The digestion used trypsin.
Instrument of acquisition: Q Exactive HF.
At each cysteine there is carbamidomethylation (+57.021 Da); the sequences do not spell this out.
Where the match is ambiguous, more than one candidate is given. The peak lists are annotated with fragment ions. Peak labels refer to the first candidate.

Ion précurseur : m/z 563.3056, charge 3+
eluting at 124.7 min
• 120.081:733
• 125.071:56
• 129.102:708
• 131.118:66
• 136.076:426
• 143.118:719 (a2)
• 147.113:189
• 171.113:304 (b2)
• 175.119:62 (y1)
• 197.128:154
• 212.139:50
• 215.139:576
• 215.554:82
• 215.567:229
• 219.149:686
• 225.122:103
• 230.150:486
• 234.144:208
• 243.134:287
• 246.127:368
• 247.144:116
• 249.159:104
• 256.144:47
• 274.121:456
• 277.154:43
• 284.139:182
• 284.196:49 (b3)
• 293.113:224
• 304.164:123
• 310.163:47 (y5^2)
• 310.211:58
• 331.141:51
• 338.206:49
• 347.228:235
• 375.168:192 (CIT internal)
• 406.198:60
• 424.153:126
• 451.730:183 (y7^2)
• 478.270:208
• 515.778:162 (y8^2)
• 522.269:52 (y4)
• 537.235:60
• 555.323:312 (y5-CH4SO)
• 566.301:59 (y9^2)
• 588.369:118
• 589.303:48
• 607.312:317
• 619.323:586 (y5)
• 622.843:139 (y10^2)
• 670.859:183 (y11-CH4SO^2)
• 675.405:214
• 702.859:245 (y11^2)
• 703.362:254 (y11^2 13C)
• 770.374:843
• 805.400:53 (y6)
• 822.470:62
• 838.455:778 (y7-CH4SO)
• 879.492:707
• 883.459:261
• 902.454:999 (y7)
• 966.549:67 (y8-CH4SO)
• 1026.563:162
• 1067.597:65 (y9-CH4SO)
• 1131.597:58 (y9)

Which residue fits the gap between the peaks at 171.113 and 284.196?
A difference of 113.083 is observed; it matches leucine or isoleucine (L/I), residue mass 113.084.

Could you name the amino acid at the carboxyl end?
The residue is arginine (R).

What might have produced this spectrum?
GLLCITKPWPSM(+15.99)IR
Estimated probability: 99%
Close rivals: nothing close

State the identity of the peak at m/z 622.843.
You are looking at y10^2 at m/z 622.843, which corresponds to the last 10 residues (ITKPWPSMIR), charge 2+.